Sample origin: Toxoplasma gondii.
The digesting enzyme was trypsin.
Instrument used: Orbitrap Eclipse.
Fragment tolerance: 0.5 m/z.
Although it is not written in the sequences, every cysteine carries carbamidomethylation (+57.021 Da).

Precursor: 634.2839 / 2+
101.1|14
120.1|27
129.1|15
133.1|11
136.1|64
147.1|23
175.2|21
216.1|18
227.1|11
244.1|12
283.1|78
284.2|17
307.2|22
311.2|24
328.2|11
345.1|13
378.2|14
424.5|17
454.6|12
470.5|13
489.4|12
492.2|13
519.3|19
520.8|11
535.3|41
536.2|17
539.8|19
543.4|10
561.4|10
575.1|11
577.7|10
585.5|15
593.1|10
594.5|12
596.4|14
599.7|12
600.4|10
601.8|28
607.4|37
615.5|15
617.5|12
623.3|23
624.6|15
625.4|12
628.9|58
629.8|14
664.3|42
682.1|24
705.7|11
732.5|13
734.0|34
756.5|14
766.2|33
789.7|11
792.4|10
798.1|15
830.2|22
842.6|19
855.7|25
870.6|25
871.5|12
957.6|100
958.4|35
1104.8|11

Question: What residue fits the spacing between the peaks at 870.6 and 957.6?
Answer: Taking the difference yields 87.0, in agreement with serine (S), residue mass 87.0.

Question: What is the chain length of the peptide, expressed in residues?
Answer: Its length is 10 residues.

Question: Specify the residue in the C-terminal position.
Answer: Arginine, R.

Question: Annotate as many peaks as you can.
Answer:
ion	m/z
y1	175.2
y4	519.3
y7	870.6
y8	957.6
b2	311.2
a2	283.1
immonium F	120.1
y7 iso1	871.5
y8 iso1	958.4

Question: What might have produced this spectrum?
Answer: YFSSTYESQR - 0.99

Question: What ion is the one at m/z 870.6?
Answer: For m/z 870.6, the assignment is y7: the last 7 residues (STYESQR), charge 1+.

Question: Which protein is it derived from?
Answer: ER lumen protein retaining receptor (TGME49_224800, A0A125YY69), residues 118 to 127.